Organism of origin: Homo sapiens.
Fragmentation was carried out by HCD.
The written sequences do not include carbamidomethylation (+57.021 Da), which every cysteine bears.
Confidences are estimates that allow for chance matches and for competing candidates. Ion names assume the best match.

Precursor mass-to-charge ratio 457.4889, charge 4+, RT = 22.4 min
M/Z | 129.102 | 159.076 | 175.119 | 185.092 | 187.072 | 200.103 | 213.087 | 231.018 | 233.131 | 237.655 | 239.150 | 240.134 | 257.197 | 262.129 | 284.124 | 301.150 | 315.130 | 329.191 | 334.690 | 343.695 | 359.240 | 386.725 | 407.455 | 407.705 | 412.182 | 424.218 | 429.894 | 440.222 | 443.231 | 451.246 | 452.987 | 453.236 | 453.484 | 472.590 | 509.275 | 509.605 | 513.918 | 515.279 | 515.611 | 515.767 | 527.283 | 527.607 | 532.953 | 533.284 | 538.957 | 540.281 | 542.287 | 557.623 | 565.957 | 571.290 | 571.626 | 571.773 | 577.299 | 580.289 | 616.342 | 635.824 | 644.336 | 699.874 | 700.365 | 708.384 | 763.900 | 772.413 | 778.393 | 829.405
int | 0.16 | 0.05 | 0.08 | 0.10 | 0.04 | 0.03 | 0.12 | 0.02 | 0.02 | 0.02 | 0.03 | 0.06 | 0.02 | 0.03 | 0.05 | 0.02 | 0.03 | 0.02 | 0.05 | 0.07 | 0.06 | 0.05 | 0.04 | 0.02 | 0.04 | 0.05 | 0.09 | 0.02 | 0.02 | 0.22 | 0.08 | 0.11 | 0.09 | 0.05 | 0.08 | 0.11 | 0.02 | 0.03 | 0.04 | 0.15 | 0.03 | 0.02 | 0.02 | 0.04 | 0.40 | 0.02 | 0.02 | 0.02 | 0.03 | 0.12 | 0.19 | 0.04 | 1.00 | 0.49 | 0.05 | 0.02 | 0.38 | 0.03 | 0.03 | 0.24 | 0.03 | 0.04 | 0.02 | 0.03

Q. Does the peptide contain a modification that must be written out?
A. No modification to report.

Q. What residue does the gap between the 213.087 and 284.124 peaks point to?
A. Gap: 71.037 | Match: alanine (A) | Residue mass: 71.037

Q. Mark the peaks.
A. y_14 3+ 577.299 | y_9 2+ 580.289 | y_13 3+ 538.957 | y_10 2+ 644.336 | y_11 2+ 708.384 | y_7 2+ 451.246 | y_8 2+ 515.767 | b_2 213.087 | parent-NH3 4+ 453.236 | a_2 185.092 | y_10 3+ 429.894 | parent-NH3 4+ isotope 453.484 | y_1 175.119 | parent-H2O 4+ 452.987 | y_3 359.240 | y_6 2+ 386.725 | b_6 2+ 334.690 | y_11 3+ 472.590 | y_5 616.342 | internal-DA-CO 159.076 | b_3 284.124 | internal-DA 187.072 | y_9-NH3 2+ 571.773 | b_4 412.182 | y_12 2+ 772.413 | y_12 3+ isotope 515.611 | y_12 3+ 515.279 | y_12-NH3 2+ 763.900 | internal-AQ 200.103 | y_11-NH3 2+ 699.874 | internal-DAQ 315.130 | b_5-NH3 2+ 262.129 | internal-KK 257.197 | b_5 540.281 | y_10-NH3 2+ 635.824 | b_13 3+ 513.918

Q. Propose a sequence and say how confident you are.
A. PDAQKKEEERQEALR
Conf.: very strong, 99%

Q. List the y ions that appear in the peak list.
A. y1, y3, y5, y6, y7, y8, y9, y10, y11, y12, y13 and y14.

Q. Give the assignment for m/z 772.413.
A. mz=772.413; ion=y_12 2+; description=the last 12 residues (QKKEEERQEALR), charge 2+

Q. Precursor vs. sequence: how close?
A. Against the calculated m/z of 457.4893, the error is -1.0 ppm.

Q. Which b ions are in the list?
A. b2, b3, b4, b5, b6 and b13.